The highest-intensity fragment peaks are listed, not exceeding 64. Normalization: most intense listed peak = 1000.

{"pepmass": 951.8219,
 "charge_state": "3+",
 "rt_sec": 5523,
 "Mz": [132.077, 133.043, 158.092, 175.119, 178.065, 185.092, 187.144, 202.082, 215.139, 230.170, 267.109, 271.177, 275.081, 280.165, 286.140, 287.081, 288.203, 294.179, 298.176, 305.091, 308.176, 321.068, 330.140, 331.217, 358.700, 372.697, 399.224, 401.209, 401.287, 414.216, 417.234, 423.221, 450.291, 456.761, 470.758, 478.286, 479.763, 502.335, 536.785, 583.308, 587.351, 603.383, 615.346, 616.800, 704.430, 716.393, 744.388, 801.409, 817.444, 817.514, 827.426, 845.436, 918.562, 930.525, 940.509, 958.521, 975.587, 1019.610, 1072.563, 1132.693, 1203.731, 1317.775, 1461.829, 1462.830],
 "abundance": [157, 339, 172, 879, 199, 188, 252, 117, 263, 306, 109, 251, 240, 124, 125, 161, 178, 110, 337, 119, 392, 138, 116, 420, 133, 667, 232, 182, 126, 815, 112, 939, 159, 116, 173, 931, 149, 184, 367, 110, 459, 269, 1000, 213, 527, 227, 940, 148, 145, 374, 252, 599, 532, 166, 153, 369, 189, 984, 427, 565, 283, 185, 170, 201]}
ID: (tmt)-TFHETLNC(cam)C(cam)GSNALTTLTTTILR
Reliability: high, 99%
Next best: none found
Mods: a TMT 6/10/11-plex tag on the N-terminus, carbamidomethylation on C8 and carbamidomethylation on C9
Theoretical neutral mass: 2852.4364 Da
Explained intensity: 89%
Cleavages seen: 21 of 22
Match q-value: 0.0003
Protein: CD81 antigen (Cd81, P35762)
Protein positions: 149-171
Organism: Mus musculus
Observed mass: 2852.444 Da
Order not shown by the fragments: G10-S11
Assignments: 133.043 imm. C(cam) | 158.092 y1-NH3+ | 175.119 y1+ | 187.144 int TL-CO | 202.082 int SN | 215.139 int TL | 230.170 intact tag | 267.109 int HE | 271.177 y2-NH3+ | 275.081 int NC(cam) | 287.081 int C(cam)GS-H2O | 288.203 y2+ | 305.091 int C(cam)GS | 308.176 b3++ | 321.068 int C(cam)C(cam) | 330.140 int GSNA | 331.217 b1+ | 372.697 b4++ | 401.287 y3+ | 414.216 b5-H2O++ | 417.234 int TTLT | 423.221 b5++ | 450.291 a2+ | 470.758 b6-H2O++ | 478.286 b2+ | 479.763 b6++ | 502.335 y4+ | 536.785 b7++ | 587.351 a3+ | 603.383 y5+ | 615.346 b3+ | 616.800 b8++ | 704.430 y6+ | 716.393 a4+ | 744.388 b4+ | 817.444 a5+ | 817.514 y7+ | 827.426 b5-H2O+ | 845.436 b5+ | 918.562 y8+ | 930.525 a6+ | 940.509 b6-H2O+ | 958.521 b6+ | 1019.610 y9+ | 1072.563 b7+ | 1132.693 y10+ | 1203.731 y11+ | 1317.775 y12+ | 1461.829 y14+ | 1462.830 y14+ 13C

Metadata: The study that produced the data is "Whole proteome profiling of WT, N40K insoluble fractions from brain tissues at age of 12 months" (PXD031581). Source species: Mus musculus. Experimental condition: run type: fraction series; material: hippocampus; time: 12 months of age; extract: RIPA-insoluble fraction (8 M urea, 2% SDS); tmt mix: wild type and N40K transgenic; fraction: 29. The proteins had been digested by trypsin. How were the spectra acquired? On Q Exactive HF, using HCD.